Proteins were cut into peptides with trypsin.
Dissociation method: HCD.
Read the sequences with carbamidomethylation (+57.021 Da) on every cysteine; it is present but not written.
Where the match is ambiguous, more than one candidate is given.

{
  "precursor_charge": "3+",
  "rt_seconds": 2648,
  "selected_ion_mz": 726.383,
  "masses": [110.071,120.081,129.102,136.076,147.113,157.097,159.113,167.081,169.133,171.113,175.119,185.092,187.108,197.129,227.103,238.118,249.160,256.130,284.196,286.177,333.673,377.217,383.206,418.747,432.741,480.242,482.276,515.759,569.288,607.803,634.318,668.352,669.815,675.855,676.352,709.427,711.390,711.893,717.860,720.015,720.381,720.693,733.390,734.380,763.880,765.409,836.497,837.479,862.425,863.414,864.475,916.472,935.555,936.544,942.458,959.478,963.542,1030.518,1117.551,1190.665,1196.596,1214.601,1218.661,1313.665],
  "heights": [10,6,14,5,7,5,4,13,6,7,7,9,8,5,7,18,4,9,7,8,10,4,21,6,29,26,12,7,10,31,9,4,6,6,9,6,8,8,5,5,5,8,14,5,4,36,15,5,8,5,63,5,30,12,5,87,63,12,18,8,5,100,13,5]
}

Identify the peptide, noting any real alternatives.
SRPPMPVVVPSAPEVQETTR, 0.99

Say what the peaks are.
int. PS-CO at 157.097, int. PS-H2O at 167.081, int. PV-CO at 169.133, y1 at 175.119, int. PS at 185.092, int. PV at 197.129, int. PE at 227.103, int. PSA-H2O at 238.118, int. PSA at 256.130, b6^2+ at 333.673, y3 at 377.217, b7^2+ at 383.206, b8^2+ at 432.741, y8^2+ at 480.242, b9^2+ at 482.276, y9^2+ at 515.759, b5 at 569.288, y11^2+ at 607.803, y5 at 634.318, parent-H2O^3+ at 720.381, y6 at 733.390, b7 at 765.409, y7 at 862.425, b8 at 864.475, y8-NH3 at 942.458, y8 at 959.478, b9 at 963.542, y9 at 1030.518, y10 at 1117.551, a12 at 1190.665, y11-H2O at 1196.596, y11 at 1214.601, b12 at 1218.661, y12 at 1313.665

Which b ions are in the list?
b5, b6, b7, b8, b9 and b12.